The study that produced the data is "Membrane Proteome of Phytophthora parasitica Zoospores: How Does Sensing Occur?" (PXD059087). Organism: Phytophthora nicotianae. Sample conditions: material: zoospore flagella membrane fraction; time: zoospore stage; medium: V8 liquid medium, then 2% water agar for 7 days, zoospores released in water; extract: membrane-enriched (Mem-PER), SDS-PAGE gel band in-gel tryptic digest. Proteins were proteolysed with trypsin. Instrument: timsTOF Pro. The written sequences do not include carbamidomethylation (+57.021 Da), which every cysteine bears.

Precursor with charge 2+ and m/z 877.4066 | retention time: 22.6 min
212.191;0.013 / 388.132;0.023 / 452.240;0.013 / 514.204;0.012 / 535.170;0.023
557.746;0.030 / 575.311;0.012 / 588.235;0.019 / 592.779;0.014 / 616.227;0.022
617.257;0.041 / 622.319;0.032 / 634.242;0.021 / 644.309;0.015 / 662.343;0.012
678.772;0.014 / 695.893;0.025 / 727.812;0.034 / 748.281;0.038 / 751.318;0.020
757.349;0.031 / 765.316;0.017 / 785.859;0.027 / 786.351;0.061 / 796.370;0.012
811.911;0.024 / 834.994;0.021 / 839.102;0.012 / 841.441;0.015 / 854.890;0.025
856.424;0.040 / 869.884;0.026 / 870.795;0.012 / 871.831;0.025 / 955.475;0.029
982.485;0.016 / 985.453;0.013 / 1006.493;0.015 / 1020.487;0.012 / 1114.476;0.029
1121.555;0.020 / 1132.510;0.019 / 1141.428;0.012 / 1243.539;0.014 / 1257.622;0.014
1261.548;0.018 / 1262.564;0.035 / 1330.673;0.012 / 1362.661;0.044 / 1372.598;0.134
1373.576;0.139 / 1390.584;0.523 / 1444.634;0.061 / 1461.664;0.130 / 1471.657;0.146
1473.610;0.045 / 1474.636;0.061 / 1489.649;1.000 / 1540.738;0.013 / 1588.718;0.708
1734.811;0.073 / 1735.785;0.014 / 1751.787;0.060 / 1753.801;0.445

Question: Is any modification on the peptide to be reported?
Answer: Yes. To report: oxidation on M2.

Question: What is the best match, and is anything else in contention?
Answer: EM[Oxidation]EEVNKQQEEVVF
Assignment confidence: confident
Runners-up: -

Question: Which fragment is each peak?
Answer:
y5: 622.319
b4: 535.170
b5: 634.242
b6: 748.281
b9: 1132.510
b10: 1261.548
b11: 1390.584
b12: 1489.649
b13: 1588.718
y11-H2O: 1330.673
b5-H2O: 616.227
b9-H2O: 1114.476
b9-H2O²⁺: 557.746
b10-H2O: 1243.539
b11-NH3: 1373.576
b12-H2O: 1471.657
b13-H2O²⁺: 785.859
b13-NH3²⁺: 786.351
a12: 1461.664
precursor: 1753.801